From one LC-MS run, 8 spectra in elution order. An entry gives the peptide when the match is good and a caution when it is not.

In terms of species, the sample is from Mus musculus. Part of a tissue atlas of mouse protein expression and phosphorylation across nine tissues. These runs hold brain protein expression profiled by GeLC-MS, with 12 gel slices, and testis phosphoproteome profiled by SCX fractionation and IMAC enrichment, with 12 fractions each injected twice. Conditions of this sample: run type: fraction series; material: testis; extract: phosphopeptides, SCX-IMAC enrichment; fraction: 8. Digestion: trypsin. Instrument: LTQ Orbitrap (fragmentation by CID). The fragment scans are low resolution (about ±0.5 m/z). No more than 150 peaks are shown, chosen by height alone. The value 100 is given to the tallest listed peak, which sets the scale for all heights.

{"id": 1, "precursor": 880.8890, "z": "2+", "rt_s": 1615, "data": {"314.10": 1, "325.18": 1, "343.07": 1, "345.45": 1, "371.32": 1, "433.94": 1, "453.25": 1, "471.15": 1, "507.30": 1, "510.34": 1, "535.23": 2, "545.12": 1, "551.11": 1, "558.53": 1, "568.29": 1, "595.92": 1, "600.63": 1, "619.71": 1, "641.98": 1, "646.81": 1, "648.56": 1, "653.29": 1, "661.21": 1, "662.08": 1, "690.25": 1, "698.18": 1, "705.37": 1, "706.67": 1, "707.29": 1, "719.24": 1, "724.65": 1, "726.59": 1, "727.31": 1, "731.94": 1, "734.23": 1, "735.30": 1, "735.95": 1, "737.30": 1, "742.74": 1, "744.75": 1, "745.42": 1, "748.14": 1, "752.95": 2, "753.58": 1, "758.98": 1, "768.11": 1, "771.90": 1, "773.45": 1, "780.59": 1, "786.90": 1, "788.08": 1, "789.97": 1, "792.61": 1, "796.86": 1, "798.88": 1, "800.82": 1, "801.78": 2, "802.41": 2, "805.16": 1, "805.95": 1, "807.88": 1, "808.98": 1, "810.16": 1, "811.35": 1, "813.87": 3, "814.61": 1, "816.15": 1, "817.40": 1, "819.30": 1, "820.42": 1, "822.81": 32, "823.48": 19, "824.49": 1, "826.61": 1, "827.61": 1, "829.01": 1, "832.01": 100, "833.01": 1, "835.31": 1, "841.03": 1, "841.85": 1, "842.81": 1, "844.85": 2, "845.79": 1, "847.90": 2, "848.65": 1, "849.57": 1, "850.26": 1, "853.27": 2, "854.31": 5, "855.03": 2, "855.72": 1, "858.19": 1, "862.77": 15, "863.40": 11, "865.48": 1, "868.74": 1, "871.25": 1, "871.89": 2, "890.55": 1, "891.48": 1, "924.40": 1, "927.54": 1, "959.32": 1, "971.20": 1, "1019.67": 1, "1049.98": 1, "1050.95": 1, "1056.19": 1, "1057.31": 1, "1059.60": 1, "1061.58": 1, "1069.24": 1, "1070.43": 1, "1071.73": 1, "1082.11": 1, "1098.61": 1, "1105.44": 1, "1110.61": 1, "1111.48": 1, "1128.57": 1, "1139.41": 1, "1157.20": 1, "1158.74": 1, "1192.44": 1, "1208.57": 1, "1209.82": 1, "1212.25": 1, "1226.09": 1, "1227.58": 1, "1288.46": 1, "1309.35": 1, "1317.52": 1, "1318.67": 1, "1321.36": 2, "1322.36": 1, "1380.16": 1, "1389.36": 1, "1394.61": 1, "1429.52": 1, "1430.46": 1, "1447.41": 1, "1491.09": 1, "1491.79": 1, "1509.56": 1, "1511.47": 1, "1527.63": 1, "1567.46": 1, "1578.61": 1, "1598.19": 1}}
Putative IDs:
1. GTGGS(ph)ESSKANGLTAESK	35%
2. GTGGSESS(ph)KANGLTAESK	30%
3. GTGGSES(ph)SKANGLTAESK	25%
Peak labels under the best match:
mz,ion
832.01,precursor-H3PO4++
854.31,b9-NH3+
871.89,precursor-H2O++

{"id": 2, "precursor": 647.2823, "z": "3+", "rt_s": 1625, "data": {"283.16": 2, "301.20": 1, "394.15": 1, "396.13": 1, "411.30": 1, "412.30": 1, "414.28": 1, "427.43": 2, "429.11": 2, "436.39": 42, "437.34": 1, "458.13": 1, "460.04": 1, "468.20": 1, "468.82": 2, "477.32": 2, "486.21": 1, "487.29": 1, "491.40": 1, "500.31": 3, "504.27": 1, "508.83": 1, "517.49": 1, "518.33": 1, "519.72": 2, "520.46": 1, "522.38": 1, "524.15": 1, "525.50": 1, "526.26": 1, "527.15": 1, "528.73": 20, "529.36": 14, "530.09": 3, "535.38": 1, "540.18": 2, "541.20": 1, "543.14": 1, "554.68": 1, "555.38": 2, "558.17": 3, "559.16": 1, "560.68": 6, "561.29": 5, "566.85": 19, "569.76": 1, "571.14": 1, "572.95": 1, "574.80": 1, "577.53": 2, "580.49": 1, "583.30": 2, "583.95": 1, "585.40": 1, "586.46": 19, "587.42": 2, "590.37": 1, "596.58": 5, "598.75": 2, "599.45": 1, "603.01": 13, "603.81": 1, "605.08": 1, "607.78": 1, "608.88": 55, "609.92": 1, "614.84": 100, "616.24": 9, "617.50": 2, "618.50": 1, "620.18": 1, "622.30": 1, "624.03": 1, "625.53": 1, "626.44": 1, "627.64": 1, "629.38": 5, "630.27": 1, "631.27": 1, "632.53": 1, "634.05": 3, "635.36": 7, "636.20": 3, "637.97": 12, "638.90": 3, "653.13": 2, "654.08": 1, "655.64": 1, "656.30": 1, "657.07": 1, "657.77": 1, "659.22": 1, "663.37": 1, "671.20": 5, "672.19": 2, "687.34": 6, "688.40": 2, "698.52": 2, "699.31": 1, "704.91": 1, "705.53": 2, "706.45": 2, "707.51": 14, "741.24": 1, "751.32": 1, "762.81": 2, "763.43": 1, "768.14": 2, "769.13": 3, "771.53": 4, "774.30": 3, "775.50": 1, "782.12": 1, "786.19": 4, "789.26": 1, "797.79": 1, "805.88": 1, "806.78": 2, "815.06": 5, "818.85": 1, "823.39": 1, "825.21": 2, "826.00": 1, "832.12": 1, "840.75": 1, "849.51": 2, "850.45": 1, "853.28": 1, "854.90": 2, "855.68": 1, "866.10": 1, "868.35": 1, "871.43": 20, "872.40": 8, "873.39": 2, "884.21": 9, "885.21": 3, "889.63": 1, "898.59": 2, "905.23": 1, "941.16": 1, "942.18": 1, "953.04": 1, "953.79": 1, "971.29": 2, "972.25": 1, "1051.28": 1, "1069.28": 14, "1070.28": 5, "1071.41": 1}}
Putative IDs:
1. SGSS(ph)QELDGKPSASPQER	70%
2. SGS(ph)SQELDGKPSASPQER	25%
Protein match: Serine/arginine repetitive matrix protein 2 (Srrm2, Q8BTI8)
Peak labels under the best match:
mz,ion
614.84,precursor-H3PO4+++
436.39,y8++
871.43,y8+
528.73,y10++
566.85,y16-H3PO4+++
586.46,y11++
529.36,y4+
707.51,y13++
1069.28,b10+
637.97,b6-H2O+
616.24,y5+
884.21,b8+
872.40,y8+ isotope
687.34,y6+
671.20,b7-H3PO4+
1070.28,b10+ isotope
771.53,y14++
786.19,b8-H3PO4+
638.90,b6-H2O+ isotope
500.31,y9++
558.17,b6-H3PO4+
769.13,b7+
774.30,y7+
885.21,b8+ isotope
898.59,y16++
849.51,y16-H3PO4++
971.29,b10-H3PO4+
688.40,y6+ isotope
672.19,b7-H3PO4+ isotope
972.25,b10-H3PO4+ isotope
775.50,y7+ isotope
559.16,b6-H3PO4+ isotope

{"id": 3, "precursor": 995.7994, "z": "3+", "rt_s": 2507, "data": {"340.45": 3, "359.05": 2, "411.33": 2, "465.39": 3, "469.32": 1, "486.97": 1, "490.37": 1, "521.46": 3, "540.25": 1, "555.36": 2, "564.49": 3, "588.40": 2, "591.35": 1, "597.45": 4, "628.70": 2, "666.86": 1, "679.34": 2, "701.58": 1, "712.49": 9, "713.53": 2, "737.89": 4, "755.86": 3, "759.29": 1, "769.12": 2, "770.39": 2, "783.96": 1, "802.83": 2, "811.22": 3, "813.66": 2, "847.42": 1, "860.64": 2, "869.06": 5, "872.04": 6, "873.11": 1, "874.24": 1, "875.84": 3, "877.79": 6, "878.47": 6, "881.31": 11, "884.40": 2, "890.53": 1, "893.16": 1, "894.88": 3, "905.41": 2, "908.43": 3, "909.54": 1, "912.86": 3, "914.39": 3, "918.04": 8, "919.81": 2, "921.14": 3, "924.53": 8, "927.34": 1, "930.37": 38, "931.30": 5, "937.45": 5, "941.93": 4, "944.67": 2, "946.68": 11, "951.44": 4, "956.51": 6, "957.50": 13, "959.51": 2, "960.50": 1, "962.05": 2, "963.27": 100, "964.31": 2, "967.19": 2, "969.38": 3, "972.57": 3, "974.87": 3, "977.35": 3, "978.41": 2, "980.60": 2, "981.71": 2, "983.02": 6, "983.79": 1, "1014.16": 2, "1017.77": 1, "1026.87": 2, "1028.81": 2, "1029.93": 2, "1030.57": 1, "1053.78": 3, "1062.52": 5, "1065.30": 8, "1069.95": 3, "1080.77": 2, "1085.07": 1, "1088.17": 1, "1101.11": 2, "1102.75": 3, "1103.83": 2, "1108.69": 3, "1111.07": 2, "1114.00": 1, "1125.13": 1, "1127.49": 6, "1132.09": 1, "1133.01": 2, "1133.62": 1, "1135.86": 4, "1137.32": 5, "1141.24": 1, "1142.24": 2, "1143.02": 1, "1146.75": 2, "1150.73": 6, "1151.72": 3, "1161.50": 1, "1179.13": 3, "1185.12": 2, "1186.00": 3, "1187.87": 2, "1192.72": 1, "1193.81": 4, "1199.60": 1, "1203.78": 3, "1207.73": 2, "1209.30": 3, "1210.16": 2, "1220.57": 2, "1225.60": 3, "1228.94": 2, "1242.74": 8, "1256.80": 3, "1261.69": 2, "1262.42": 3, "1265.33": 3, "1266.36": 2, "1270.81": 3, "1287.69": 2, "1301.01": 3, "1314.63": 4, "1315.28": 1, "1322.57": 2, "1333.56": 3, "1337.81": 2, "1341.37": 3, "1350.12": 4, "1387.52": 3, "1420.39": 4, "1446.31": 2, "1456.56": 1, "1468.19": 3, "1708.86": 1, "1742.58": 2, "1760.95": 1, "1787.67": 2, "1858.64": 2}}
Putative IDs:
1. TGQAGSLS(ph)GS(ph)PKPFSPQAPTPIMTKPDK	65%
2. TGQAGSLSGS(ph)PKPFS(ph)PQAPTPIMTKPDK	25%
3. TGQAGSLS(ph)GSPKPFS(ph)PQAPTPIMTKPDK	10%
Protein match: Protein kinase C binding protein 1 (Zmynd8, Q80Y82)
Peak labels under the best match:
mz,ion
963.27,precursor-H3PO4+++
930.37,b18++
881.31,b18-H3PO4++
712.49,y13++
1065.30,y19-H2O++
1242.74,y22++
1150.73,b23-H3PO4++
1127.49,y10+
1420.39,b27++
1350.12,y25++
1193.81,y22-H3PO4++
1102.75,y20++
755.86,y14++
908.43,b10-H3PO4+
1265.33,b25-H3PO4++
1186.00,y21++
1053.78,y20-H3PO4++
588.40,y5+
909.54,b10-H3PO4+ isotope

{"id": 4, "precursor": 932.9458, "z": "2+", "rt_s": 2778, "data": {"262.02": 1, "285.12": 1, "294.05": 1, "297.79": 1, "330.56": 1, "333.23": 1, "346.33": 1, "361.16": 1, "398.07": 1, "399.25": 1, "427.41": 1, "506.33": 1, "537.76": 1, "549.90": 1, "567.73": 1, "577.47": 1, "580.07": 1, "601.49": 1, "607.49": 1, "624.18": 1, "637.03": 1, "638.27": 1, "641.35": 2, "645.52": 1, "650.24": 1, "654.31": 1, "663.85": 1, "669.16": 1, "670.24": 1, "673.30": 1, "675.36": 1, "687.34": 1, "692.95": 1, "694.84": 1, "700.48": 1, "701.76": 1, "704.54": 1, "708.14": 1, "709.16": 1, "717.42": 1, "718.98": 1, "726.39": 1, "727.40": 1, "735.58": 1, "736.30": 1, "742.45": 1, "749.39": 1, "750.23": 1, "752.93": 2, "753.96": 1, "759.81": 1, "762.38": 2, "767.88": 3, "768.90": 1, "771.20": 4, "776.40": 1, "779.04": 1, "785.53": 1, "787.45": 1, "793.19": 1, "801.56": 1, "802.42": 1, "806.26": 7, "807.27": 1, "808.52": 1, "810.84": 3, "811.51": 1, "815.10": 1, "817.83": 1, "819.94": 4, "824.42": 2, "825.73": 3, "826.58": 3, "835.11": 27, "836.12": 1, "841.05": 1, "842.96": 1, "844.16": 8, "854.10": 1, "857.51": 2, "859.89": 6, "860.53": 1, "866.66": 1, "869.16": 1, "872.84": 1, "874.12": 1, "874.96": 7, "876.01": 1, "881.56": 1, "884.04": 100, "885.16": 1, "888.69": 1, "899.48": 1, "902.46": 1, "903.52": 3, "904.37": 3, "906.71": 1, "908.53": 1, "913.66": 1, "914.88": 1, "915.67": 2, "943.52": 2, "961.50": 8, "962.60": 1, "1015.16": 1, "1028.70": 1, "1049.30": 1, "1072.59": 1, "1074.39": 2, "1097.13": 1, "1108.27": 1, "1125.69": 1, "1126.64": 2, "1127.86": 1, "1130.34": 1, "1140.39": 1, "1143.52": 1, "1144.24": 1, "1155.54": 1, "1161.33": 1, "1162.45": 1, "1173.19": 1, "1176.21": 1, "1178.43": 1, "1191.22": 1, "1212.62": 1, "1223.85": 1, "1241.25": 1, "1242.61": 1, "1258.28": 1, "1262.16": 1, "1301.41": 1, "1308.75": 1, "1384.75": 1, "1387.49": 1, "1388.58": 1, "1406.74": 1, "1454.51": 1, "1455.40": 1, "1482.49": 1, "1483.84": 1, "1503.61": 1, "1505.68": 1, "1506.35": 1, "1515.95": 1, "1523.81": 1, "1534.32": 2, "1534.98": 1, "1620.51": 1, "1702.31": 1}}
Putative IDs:
1. SQS(ph)LKS(ph)IPEKFVVDK	40%
2. S(ph)QSLKS(ph)IPEKFVVDK	35%
3. S(ph)QS(ph)LKSIPEKFVVDK	20%
Protein match: Volume-regulated anion channel subunit LRRC8C (Lrrc8c, Q8R502)
Peak labels under the best match:
mz,ion
884.04,precursor-H3PO4++
961.50,y8+
806.26,b7-H3PO4+
859.89,b14++
904.37,b7+
810.84,b14-H3PO4++
825.73,y13++
903.52,b8-H3PO4+
807.27,b7-H3PO4+ isotope
962.60,y8+ isotope

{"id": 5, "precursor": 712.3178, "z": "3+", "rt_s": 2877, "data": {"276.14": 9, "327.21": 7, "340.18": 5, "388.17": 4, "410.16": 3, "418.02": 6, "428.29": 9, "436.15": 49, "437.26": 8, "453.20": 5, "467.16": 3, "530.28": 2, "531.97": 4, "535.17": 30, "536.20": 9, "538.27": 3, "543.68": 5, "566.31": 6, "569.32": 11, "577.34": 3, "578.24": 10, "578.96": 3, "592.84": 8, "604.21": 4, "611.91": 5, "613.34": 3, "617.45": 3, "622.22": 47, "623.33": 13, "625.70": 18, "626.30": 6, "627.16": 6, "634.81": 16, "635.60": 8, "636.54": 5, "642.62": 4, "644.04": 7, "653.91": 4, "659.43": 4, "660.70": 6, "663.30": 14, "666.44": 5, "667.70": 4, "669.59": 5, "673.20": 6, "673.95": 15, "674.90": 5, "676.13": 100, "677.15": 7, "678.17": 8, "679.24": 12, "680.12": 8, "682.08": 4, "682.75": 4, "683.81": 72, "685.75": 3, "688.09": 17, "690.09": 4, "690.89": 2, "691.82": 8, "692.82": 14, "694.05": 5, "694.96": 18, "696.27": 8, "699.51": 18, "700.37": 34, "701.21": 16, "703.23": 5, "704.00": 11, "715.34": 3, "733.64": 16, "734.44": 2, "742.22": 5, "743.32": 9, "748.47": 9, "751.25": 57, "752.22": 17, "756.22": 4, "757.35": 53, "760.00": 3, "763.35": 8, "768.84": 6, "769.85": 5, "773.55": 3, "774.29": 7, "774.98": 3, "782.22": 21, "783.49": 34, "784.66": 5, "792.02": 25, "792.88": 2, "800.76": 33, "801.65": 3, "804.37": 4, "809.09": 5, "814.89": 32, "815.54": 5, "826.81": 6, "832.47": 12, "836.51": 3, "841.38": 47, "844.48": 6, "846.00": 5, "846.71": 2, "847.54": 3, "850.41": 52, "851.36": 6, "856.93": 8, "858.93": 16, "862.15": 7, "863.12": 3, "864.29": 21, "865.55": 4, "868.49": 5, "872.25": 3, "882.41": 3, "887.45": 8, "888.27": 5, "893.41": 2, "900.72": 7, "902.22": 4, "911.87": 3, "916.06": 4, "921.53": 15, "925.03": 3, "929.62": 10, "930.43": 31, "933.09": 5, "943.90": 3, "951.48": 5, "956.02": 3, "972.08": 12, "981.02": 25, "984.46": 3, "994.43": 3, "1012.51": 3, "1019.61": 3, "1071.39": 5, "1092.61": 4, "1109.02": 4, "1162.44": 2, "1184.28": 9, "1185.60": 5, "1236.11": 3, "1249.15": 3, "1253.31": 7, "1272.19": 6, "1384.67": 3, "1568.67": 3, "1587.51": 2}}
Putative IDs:
1. MKLTS(ph)DAEDLSLESVC(cam)TR	75%
2. MKLT(ph)SDAEDLSLESVC(cam)TR	25%
Protein match: Bromodomain and WD repeat-containing protein 1 (Brwd1, Q921C3)
Peak labels under the best match:
mz,ion
683.81,b12-H2O++
751.25,y6+
757.35,b13++
850.41,b15++
436.15,y3+
841.38,b15-H2O++
622.22,y5+
800.76,b14++
930.43,b16++
535.17,y4+
981.02,b17++
864.29,y7+
782.22,y14-H3PO4++
752.22,y6+ isotope
921.53,b16-H2O++
692.82,b12++
623.33,y5+ isotope
972.08,b17-H2O++
276.14,y2+
1184.28,b10+
592.84,b10++
437.26,y3+ isotope
1071.39,b9+
543.68,b10-H3PO4++
756.22,b6+
604.21,y5-H2O+

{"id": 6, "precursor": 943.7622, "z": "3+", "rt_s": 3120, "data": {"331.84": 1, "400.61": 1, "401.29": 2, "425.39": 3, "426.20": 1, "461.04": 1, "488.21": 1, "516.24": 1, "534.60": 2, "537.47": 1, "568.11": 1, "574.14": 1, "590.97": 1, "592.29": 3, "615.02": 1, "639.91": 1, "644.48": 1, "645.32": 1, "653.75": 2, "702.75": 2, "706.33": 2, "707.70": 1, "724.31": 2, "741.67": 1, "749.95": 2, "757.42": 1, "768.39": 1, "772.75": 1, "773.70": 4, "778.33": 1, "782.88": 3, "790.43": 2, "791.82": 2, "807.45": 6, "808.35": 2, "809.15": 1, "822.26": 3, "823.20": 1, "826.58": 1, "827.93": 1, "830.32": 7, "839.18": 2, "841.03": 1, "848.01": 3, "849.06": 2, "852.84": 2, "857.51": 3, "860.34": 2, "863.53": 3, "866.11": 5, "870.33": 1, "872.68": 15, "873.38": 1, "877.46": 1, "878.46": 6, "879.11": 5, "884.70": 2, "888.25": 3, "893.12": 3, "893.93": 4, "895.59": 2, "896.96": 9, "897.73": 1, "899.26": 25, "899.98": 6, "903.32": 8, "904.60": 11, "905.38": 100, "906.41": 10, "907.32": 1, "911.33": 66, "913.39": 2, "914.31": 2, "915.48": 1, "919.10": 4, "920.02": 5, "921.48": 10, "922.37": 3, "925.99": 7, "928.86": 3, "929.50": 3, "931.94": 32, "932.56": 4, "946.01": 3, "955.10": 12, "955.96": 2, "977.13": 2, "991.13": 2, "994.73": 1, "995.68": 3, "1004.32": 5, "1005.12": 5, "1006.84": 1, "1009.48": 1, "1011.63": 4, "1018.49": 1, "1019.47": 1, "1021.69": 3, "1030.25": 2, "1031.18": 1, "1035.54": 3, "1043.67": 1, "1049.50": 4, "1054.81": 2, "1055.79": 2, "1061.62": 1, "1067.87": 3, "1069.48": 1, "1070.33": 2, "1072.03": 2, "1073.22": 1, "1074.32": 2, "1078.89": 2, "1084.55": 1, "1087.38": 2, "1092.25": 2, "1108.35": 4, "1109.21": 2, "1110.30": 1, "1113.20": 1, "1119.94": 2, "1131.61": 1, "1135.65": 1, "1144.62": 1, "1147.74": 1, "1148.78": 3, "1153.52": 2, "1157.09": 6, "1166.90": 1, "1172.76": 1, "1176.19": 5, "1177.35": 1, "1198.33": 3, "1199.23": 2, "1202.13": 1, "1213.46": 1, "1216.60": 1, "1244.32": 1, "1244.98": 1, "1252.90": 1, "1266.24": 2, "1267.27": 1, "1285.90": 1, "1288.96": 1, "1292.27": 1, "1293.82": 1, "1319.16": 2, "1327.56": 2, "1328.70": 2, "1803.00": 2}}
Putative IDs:
1. ELVHLSELPPTPLHISEDS(ph)SS(ph)PER	35%
2. ELVHLSELPPTPLHISEDSS(ph)S(ph)PER	25%
3. ELVHLSELPPTPLHIS(ph)EDSSS(ph)PER	10%
4. ELVHLSELPPTPLHISEDS(ph)S(ph)SPER	5%
5. other	25%
Peak labels under the best match:
mz,ion
911.33,precursor-H3PO4+++
955.10,y16++
904.60,b8-NH3+
921.48,b8+
903.32,b8-H2O+
807.45,y13++
1176.19,y20++
1011.63,y17++
822.26,y6+
592.29,b5+
922.37,b8+ isotope
790.43,b7-H2O+
1153.52,y9+
823.20,y6+ isotope

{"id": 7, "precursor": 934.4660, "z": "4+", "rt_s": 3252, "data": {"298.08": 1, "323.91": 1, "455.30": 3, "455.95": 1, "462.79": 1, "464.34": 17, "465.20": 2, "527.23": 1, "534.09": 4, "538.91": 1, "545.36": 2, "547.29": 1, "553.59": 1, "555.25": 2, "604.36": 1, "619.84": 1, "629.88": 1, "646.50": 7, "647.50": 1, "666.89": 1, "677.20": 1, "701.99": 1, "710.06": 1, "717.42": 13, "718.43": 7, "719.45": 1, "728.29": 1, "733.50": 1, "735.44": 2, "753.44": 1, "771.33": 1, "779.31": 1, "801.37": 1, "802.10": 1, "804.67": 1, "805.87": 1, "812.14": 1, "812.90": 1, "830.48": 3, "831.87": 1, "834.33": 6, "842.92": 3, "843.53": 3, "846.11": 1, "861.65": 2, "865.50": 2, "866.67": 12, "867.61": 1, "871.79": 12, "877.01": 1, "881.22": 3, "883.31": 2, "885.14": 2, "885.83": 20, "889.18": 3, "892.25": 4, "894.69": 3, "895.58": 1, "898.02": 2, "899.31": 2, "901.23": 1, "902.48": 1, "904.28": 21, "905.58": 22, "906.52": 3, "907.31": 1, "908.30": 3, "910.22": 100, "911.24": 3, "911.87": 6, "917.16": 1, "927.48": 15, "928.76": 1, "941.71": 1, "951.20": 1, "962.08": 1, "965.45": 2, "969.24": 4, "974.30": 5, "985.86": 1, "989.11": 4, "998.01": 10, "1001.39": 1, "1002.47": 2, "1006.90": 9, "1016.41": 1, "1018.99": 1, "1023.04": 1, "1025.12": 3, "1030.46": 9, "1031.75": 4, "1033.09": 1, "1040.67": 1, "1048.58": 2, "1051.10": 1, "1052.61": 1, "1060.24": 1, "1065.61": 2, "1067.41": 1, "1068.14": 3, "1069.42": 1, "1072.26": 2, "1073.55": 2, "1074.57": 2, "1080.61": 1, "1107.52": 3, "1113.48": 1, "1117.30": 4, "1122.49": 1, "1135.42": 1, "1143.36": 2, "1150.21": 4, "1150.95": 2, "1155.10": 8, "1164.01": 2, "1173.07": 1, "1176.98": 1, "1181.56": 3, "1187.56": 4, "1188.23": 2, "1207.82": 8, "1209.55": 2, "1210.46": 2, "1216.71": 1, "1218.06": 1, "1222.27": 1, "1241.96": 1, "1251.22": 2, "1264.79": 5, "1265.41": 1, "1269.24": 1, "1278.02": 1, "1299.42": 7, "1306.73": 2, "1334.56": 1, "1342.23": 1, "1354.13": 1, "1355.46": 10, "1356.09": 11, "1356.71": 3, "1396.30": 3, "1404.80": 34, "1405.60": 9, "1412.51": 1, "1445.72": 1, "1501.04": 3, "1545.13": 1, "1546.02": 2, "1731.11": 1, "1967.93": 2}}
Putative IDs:
1. SSSSLLASPSHIAAKEPTPSIAS(ph)DIS(ph)LPIATQELR	15%
2. SSSSLLASPSHIAAKEPT(ph)PSIASDIS(ph)LPIATQELR	10%
3. SSSSLLASPSHIAAKEPTPS(ph)IASDIS(ph)LPIATQELR	5%
4. SSSSLLAS(ph)PSHIAAKEPTPSIASDIS(ph)LPIATQELR	5%
5. other	65%
Peak labels under the best match:
mz,ion
910.22,precursor-H3PO4++++
1404.80,b27++
904.28,b27-H3PO4+++
464.34,y8++
927.48,y8+
717.42,y6+
866.67,b26-H3PO4+++
1356.09,b27-H3PO4++
998.01,b30-H3PO4+++ or y28-H3PO4+++
1006.90,b29+++
1207.82,y10+
1299.42,b26-H3PO4++
718.43,y6+ isotope
1264.79,b25++
1501.04,b29-H2O++
883.31,b18++
545.36,y4+

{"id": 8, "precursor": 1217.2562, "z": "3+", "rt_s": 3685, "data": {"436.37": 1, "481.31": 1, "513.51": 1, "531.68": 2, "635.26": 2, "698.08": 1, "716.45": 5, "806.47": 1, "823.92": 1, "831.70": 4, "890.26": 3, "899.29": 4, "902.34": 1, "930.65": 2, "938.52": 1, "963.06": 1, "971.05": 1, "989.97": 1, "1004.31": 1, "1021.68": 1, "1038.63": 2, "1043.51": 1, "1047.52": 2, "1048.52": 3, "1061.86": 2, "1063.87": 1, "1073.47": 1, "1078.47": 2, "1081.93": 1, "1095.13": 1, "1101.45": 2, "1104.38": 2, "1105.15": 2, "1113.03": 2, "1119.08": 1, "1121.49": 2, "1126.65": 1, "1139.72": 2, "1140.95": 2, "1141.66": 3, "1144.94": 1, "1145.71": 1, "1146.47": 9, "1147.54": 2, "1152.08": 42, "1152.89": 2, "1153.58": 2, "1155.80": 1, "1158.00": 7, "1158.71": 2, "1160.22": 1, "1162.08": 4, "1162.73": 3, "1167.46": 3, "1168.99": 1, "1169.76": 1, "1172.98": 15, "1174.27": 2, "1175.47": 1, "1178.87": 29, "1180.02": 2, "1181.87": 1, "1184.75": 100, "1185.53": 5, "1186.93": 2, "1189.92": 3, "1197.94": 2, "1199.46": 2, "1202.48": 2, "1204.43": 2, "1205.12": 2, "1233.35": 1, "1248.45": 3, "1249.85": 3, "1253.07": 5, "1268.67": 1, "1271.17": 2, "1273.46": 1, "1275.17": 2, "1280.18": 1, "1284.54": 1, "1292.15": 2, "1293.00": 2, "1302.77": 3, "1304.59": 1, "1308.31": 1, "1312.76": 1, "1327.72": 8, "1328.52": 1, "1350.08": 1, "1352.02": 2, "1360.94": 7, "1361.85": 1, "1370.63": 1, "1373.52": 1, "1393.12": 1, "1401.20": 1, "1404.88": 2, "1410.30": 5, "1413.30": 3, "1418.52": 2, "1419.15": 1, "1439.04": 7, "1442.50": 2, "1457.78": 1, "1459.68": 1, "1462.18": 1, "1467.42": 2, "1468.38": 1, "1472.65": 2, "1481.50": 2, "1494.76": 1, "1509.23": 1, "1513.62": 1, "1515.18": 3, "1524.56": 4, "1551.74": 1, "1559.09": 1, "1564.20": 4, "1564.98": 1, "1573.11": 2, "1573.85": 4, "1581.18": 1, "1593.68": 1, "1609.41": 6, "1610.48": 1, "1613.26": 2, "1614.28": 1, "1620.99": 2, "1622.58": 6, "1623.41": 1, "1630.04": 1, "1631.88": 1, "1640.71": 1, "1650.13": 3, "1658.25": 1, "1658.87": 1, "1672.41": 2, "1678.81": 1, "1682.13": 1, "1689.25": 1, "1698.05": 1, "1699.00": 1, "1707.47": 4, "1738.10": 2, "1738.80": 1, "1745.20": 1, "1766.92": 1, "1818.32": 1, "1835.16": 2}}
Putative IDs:
1. VHGLPSTNLQGSGLS(ph)TGS(ph)PEKDGLNLVDVSELLR	35%
2. VHGLPSTNLQGSGLST(ph)GS(ph)PEKDGLNLVDVSELLR	30%
3. VHGLPSTNLQGS(ph)GLSTGS(ph)PEKDGLNLVDVSELLR	10%
4. VHGLPSTNLQGSGLS(ph)T(ph)GSPEKDGLNLVDVSELLR	10%
5. other	15%
Protein match: Centrobin (Cntrob, Q8CB62)
Peak labels under the best match:
mz,ion
1184.75,precursor-H3PO4+++
1327.72,y12+
1360.94,b26++
1622.58,y30++
716.45,y6+
1410.30,b27++
1162.08,b22++
899.29,y16++
831.70,y7+
1707.47,y32++
1141.66,b23-H3PO4++
1113.03,b22-H3PO4++
1328.52,y12+ isotope